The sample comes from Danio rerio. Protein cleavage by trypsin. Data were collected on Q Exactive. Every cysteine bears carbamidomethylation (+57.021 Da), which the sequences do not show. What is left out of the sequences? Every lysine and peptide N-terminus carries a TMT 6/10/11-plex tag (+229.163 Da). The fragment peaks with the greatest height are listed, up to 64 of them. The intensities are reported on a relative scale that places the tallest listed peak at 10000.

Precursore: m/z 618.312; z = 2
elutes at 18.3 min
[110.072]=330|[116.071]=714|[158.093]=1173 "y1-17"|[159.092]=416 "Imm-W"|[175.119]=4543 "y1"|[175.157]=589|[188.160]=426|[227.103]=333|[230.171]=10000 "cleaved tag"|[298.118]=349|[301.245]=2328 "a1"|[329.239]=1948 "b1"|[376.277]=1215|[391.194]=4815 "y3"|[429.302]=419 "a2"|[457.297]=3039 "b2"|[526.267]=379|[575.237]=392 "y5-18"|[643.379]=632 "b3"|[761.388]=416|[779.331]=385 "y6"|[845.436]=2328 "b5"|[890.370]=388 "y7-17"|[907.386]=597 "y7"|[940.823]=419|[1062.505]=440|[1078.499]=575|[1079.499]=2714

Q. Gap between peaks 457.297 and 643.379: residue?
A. Taking the difference yields 186.082, in agreement with tryptophan (W), residue mass 186.079.

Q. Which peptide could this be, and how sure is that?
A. VQWSDSER
Estimated confidence: high, 99%

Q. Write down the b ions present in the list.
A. b1, b2, b3 and b5.